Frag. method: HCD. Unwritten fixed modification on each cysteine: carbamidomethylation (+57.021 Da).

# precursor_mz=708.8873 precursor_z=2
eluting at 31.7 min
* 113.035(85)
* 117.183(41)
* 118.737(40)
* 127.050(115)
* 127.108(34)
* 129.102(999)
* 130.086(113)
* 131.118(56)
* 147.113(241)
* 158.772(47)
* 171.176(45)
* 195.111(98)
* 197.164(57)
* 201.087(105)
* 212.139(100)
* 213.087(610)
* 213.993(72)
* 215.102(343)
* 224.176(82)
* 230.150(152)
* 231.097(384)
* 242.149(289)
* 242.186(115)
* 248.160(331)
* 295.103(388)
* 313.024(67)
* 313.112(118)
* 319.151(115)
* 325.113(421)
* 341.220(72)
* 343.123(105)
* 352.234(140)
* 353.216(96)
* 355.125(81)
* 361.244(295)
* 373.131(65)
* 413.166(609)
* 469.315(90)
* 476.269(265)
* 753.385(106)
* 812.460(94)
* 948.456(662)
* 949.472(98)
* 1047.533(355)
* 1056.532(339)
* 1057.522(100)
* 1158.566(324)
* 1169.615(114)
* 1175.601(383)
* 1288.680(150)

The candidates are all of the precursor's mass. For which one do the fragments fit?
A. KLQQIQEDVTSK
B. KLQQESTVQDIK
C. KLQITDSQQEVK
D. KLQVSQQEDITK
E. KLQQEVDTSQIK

Chosen: D (KLQVSQQEDITK). The b and y ion matches total 5 for A, 5 for B, 5 for C, 13 for D and 5 for E.

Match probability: 99%
Assignments: 129.102 -> y1-H2O, 130.086 -> y1-NH3, 147.113 -> y1, 224.176 -> b2-H2O, 230.150 -> y2-H2O, 242.149 -> int(LQ), 242.186 -> b2, 248.160 -> y2, 341.220 -> int(LQV), 352.234 -> b3-H2O, 353.216 -> b3-NH3, 361.244 -> y3, 469.315 -> b4, 476.269 -> y4, 812.460 -> b7, 948.456 -> y8, 1047.533 -> y9, 1056.532 -> b9, 1158.566 -> y10-NH3, 1169.615 -> b10, 1175.601 -> y10, 1288.680 -> y11